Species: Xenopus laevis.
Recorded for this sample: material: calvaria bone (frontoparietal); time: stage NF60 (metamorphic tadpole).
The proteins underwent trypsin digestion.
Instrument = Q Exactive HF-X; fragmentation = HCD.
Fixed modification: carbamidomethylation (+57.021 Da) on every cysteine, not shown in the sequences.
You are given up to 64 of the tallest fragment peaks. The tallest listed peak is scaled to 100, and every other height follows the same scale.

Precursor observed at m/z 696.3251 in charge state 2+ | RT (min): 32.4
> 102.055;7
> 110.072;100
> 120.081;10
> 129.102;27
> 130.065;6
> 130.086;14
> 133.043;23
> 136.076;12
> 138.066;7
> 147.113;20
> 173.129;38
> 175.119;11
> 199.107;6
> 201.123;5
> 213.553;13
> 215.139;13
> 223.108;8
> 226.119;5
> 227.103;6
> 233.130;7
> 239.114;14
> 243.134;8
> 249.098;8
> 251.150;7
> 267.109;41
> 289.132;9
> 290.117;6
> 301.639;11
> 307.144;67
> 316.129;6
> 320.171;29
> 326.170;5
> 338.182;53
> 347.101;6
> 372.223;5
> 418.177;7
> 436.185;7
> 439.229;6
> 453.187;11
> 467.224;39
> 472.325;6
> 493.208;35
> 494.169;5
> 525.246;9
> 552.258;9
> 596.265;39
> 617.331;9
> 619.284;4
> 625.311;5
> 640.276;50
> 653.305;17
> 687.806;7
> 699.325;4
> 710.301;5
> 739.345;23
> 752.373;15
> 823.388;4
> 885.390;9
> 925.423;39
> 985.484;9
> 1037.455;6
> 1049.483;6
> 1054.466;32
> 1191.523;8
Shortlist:
#1 SLHEWVFGECK | 99%
Elemental formula: C63H90N16O18S; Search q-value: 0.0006; Observed mass: 1390.636 Da; Cleavage: one end was not made by the enzyme; Residues the ladder does not order: S1-L2
What each peak is:
imm H	110.072
y2+	307.144
b3+	338.182
y5+	640.276
internal-HE	267.109
y7+	925.423
b4+	467.224
y9++	596.265
a2+	173.129
y4+	493.208
y8+	1054.466
b3-H2O+	320.171
y1-H2O+	129.102
imm C(cam)	133.043
y6+	739.345
y1+	147.113
b5+	653.305
b6+	752.373
internal-HE-CO	239.114
y1-NH3+	130.086
internal-HEW	453.187
imm F	120.081
y2-H2O+	289.132
internal-HEWV	552.258
internal-HE-H2O	249.098
y9+	1191.523
internal-LH	251.150
p-NH3++	687.806
y3-H2O+	418.177
y3+	436.185
imm E	102.055
y2-NH3+	290.117
a4+	439.229
internal-EW	316.129
internal-GEC	347.101
a5+	625.311
b2+	201.123
internal-FGEC	494.169